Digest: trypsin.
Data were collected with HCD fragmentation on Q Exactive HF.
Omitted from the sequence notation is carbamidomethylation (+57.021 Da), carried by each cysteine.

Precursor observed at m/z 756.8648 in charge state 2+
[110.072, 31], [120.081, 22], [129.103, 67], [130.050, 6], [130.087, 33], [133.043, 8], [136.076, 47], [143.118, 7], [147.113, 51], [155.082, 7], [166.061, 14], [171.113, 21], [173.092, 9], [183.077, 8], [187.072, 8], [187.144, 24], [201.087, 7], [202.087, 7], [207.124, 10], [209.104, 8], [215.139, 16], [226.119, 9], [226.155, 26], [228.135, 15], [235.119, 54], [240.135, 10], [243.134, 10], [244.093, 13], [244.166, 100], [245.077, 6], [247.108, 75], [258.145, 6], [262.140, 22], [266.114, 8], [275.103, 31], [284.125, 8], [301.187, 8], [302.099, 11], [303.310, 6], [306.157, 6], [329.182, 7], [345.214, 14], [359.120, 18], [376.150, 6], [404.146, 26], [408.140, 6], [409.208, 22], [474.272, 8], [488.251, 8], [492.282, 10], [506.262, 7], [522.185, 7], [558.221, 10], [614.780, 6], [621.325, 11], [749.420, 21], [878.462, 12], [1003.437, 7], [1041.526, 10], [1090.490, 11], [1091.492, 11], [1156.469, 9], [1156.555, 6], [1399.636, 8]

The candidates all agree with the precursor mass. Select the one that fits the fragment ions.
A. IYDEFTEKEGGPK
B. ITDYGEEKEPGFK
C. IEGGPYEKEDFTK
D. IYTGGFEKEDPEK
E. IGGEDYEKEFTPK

Choice E (IGGEDYEKEFTPK).

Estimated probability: 99%
Interpreted peaks:
m/z 120.08: imm. F
m/z 129.10: y1-H2O
m/z 130.09: y1-NH3
m/z 136.08: imm. Y
m/z 143.12: a2
m/z 147.11: y1
m/z 171.11: b2
m/z 226.16: y2-H2O
m/z 228.14: b3
m/z 244.09: int GGE
m/z 244.17: y2
m/z 302.10: int GED
m/z 345.21: y3
m/z 359.12: int GGED
m/z 408.14: int EDY
m/z 474.27: y4-H2O
m/z 492.28: y4
m/z 506.26: int KEFT
m/z 621.33: y5
m/z 749.42: y6
m/z 878.46: y7
m/z 1003.44: b9-H2O
m/z 1041.53: y8
m/z 1156.56: y9
m/z 1399.64: y12